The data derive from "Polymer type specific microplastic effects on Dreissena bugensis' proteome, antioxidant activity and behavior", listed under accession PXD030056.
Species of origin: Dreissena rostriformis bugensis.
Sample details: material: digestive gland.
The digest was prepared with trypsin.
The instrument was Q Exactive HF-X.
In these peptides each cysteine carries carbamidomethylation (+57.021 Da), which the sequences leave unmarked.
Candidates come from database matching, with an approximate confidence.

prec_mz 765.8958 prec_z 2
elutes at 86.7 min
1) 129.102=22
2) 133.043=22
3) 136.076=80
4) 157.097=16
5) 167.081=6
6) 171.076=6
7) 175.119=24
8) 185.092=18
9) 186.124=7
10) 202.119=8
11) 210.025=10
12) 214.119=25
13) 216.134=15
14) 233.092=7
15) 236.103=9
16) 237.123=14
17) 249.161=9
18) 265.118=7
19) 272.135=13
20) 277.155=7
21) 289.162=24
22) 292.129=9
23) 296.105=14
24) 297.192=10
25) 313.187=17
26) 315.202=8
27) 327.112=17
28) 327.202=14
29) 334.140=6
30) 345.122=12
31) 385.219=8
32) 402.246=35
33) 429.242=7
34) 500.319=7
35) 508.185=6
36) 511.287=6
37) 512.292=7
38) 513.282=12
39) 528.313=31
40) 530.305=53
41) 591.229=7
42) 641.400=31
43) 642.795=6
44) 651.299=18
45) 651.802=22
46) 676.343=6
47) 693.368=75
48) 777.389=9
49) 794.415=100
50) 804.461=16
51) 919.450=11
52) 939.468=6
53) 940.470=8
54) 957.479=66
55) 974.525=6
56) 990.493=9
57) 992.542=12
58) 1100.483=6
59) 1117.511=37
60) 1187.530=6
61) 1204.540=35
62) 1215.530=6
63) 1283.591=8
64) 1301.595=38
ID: IAENLAGAEGPVFDK (possible, 60%) / none of these (possible, 40%)
Ions assigned: 919.45 = y9 | 990.49 = y10 | 129.10 = y1-H2O